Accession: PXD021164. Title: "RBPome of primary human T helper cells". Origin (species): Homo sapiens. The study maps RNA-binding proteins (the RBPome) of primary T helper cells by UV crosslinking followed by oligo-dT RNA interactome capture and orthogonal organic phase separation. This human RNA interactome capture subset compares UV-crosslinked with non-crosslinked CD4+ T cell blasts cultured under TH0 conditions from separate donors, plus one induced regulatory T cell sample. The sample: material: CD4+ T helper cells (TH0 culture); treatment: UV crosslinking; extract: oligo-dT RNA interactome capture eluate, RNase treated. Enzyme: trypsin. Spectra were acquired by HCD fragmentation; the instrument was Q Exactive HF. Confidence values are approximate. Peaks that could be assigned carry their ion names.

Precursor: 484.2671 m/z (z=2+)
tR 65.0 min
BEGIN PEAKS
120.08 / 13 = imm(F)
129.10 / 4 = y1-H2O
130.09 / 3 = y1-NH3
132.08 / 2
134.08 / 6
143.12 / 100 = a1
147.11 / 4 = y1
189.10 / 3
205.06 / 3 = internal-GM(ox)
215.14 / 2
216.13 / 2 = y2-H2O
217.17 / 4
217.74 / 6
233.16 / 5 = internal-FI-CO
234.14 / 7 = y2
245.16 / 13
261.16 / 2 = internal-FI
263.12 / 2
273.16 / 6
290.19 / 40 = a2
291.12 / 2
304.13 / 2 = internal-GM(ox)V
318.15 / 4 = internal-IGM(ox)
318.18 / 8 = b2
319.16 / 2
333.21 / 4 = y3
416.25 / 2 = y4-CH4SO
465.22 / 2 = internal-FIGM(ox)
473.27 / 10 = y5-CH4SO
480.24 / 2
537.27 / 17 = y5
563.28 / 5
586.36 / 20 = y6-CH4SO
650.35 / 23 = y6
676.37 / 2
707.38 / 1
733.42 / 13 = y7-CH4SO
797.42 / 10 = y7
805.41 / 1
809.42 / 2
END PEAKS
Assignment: (cam)-LFIGM(ox)VSK (90%)
Modified residues: carbamidomethylation on the N-terminus and oxidation on M5
Formula: C44H74N10O12S
Intensity explained: 83%
Bonds covered: 6 of 7
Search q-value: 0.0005
Measured neutral mass: 966.520 Da